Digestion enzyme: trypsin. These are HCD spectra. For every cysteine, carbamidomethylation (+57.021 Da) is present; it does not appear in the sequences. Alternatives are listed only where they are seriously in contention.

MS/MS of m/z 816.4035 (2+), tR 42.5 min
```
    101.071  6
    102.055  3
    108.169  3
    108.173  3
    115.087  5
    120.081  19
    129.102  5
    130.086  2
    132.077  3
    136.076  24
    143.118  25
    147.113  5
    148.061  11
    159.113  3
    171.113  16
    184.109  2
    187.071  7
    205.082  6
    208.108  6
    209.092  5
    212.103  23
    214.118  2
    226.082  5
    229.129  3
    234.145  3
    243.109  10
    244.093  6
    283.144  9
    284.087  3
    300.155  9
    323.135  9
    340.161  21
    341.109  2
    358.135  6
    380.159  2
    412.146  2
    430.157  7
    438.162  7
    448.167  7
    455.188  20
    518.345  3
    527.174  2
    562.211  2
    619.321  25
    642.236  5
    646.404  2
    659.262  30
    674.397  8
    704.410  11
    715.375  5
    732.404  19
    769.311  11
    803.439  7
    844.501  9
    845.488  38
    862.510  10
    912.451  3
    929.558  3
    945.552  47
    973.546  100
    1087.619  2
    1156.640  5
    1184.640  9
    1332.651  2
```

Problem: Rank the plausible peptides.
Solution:
#1 AVEYRLIQPNQDGE: high, 99%

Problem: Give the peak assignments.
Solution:
- y(1), 148.061
- y(2), 205.082
- y(4), 448.167
- y(5), 562.211
- y(6), 659.262
- y(11), 1332.651
- b(2), 171.113
- b(3), 300.155
- b(5), 619.321
- b(6), 732.404
- b(7), 845.488
- b(8), 973.546
- b(10), 1184.640
- y(2)-H2O, 187.071
- y(4)-H2O, 430.157
- y(6)-NH3, 642.236
- y(7)-H2O, 769.311
- b(6)-NH3, 715.375
- a(2), 143.118
- a(6), 704.410
- a(8), 945.552
- a(10), 1156.640
- internal PN-CO, 184.109
- internal PN, 212.103
- internal NQ, 243.109
- internal QD, 244.093
- internal QPN, 340.161
- internal NQD, 358.135
- internal PNQD, 455.188
- imm(Q), 101.071
- imm(E), 102.055
- imm(Y), 136.076

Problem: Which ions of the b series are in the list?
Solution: b2, b3, b5, b6, b7, b8 and b10.